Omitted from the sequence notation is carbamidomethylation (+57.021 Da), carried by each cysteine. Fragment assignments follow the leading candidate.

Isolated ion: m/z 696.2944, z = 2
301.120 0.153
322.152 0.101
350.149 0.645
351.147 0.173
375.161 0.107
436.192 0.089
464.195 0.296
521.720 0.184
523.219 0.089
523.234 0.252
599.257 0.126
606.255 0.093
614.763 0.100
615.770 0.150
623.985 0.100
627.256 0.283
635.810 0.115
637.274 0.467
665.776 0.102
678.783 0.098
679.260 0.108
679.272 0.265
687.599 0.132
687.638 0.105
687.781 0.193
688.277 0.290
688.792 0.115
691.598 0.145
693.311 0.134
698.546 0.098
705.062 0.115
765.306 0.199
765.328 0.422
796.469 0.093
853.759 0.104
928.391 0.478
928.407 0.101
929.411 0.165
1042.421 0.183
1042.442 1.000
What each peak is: 322.15 = a2, 350.15 = b2, 436.19 = y3, 464.20 = b3, 521.72 = y8(2+), 523.23 = y4, 599.26 = a4, 606.26 = y9-NH3(2+), 614.76 = y9(2+), 627.26 = b4, 637.27 = y5, 687.78 = p-NH3(2+), 688.28 = p-NH3(2+) M+1, 765.33 = y6, 928.39 = y7, 1042.44 = y8
Candidate: YWNYQNSTCR
Posterior probability: 0.99
Not ruled out: none found
Precursor mass error: +1.3 ppm | Backbone bonds with an ion: 7 of 9 | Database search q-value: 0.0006

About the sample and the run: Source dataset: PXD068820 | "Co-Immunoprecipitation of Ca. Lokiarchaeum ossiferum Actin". The specimen is from Candidatus Lokiarchaeum ossiferum. Experimental condition: material: formaldehyde-crosslinked cell lysate; treatment: anti-Lokiactin antibody pull-down; extract: immunoprecipitation, on-bead digest. Proteins were cut into peptides with trypsin. Acquisition instrument: timsTOF HT.